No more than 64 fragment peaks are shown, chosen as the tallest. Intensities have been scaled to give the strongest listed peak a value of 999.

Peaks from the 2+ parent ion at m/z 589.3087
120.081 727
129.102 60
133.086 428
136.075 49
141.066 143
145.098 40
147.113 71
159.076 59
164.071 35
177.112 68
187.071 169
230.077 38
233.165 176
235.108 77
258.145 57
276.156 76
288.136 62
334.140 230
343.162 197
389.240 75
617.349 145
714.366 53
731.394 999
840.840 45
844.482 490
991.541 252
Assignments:
imm(F) 120.081
y_1-H2O 129.102
y_1 147.113
a_2 159.076
b_2 187.071
int(ND) 230.077
y_2-H2O 258.145
y_2 276.156
b_3 334.140
int(LND) 343.162
y_3 389.240
y_5 617.349
y_6-NH3 714.366
y_6 731.394
y_7 844.482
y_8 991.541
Suggested sequence: ADFLNDLIEK (99%)
Mass error: +0.2 ppm
Cleavages seen: 7 of 9
Taxon: Trichoplusia ni
Precursor neutral mass: 1176.603 Da
Order not shown by the fragments: A1-D2, D6-L7

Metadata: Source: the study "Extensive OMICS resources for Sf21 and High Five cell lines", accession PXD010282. Organisms in this study: Spodoptera frugiperda and Trichoplusia ni. Conditions of this sample: strain: High Five; material: cells; extract: tryptic peptides, high pH reversed-phase prefractionated; method: MaxQuant Andromeda peak list, HCD FTMS. Digested with trypsin. Fragment peaks have been charge-reduced to 1+ wherever their charge could be determined.